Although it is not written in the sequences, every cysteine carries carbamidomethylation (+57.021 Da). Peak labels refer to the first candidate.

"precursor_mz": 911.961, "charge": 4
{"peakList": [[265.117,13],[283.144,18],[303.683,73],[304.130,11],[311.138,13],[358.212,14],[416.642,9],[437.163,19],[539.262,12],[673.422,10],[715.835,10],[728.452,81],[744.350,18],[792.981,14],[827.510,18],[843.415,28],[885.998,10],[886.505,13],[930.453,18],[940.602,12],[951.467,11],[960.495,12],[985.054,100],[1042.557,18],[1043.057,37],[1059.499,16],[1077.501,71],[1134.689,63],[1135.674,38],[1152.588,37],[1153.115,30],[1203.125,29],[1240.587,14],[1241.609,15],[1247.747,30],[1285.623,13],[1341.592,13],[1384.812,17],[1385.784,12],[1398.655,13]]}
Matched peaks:
  265.117 internal YT
  283.144 internal FY-CO
  311.138 internal FY
  437.163 internal TGYD
  539.262 b10++
  728.452 y6
  744.350 b7
  792.981 y14++
  827.510 y7
  843.415 b8
  885.998 y16++
  886.505 y16++ isotope
  930.453 b9
  940.602 y8
  985.054 y18++
  1042.557 y19++
  1043.057 y19++ isotope
  1059.499 b10-H2O
  1077.501 b10
  1134.689 y10
  1203.125 y22++
  1240.587 b11
  1247.747 y11
  1384.812 y12
  1398.655 b13
Matches:
1. KSLDDGQVSFYTGYDPTADSLHLGHLVPILVMR (confidence 90%)
Modified residues: none
Molecular formula: C164H254N42O50S
Calculated mass: 3643.8345 Da
Explained intensity: 69%
Backbone bonds with an ion: 16 of 32
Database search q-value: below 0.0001
Source protein: Tyrosine--tRNA ligase (tyrS, Q8DS44)
Position in protein: 24-56
Taxon: Streptococcus mutans
Observed mass: 3643.815 Da

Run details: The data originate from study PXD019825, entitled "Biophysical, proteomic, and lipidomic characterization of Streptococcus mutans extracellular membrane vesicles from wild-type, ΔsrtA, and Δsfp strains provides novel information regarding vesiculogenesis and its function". organism=Streptococcus mutans serotype C. Proteins were proteolysed with trypsin. Spectra were acquired on Q Exactive HF.